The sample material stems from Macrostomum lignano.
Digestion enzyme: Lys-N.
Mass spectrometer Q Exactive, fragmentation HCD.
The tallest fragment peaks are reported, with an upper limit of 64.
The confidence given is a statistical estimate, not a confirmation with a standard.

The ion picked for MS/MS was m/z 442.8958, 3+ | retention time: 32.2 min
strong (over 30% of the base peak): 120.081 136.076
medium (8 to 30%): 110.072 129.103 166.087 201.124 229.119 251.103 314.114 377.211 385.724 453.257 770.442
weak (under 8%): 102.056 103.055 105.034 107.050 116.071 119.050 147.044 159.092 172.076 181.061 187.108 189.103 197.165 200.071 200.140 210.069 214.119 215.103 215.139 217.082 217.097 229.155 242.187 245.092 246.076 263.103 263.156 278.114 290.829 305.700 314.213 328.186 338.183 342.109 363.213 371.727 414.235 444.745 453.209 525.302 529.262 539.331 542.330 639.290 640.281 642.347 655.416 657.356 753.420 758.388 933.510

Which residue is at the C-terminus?
Phenylalanine (F)

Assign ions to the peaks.
166.087 → y1 +F
242.187 → b2 +KL
542.330 → b5 +KGD
655.416 → b6 +L
770.442 → b7 +D
385.724 → b7 2+
933.510 → b8 +Y
263.103 → y2-NH3
525.302 → b5-NH3
263.156 → b5-NH3 2+
753.420 → b7-NH3
377.211 → b7-NH3 2+
201.124 → DL-CO internal
229.119 → DL internal
278.114 → YN internal
414.235 → LKGD internal
120.081 → Imm-F
136.076 → Imm-Y

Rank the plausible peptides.
KLKGDLDYNNF
Match confidence: near certain, 99%